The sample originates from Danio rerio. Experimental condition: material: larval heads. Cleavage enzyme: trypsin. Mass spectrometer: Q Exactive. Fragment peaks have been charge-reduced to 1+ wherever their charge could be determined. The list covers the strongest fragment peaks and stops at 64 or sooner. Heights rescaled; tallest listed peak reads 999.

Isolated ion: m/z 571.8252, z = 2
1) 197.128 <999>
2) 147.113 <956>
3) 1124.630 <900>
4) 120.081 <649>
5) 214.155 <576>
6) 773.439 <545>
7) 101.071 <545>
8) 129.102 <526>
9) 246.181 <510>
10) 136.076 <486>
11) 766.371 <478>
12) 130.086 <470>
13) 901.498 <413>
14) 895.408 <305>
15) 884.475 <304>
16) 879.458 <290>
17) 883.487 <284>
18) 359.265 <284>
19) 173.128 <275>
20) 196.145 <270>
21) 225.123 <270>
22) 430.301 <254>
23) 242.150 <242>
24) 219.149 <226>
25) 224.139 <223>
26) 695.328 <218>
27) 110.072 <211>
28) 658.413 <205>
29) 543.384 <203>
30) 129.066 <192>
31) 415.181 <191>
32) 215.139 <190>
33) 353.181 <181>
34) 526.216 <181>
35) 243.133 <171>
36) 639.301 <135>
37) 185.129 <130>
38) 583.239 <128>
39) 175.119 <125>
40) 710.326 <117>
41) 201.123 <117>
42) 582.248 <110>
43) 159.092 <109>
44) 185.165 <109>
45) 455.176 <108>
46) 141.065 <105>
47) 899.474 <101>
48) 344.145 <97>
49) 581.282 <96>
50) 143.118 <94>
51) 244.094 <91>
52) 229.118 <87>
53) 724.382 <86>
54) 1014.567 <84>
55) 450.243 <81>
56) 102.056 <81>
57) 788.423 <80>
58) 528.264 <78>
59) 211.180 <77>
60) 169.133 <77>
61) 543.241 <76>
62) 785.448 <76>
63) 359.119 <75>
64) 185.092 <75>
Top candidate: QLQDDLALVK 99%
Molecular formula: C50H87N13O17
Calculated mass: 1141.6343 Da
Share of listed intensity explained: 55%
Bond coverage: 8 of 9
Protein match: Envoplakin (evplb, A0AC58J0P1)
Protein positions: 1949-1958
Species: Danio rerio
Neutral mass: 1141.636 Da
Fragment annotation: 147.113 [y1+ +K] | 246.181 [y2+ +V] | 359.265 [y3+ +L] | 430.301 [y4+ +A] | 543.384 [y5+ +L] | 658.413 [y6+ +D] | 773.439 [y7+ +D] | 901.498 [y8+ +Q] | 242.150 [b2+ +QL] | 129.102 [y1-H2O+] | 130.086 [y1-NH3+] | 883.487 [y8-H2O+] | 884.475 [y8-NH3+] | 224.139 [b2-H2O+] | 225.123 [b2-NH3+] | 353.181 [b3-NH3+] | 582.248 [b5-H2O+] | 583.239 [b5-NH3+] | 766.371 [b7-H2O+] | 879.458 [b8-H2O+] | 101.071 [a1+] | 214.155 [a2+] | 185.129 [LA internal] | 201.123 [DL-CO internal] | 229.118 [DL internal] | 244.094 [QD internal] | 344.145 [DDL internal] | 359.119 [QDD internal] | 415.181 [DDLA internal]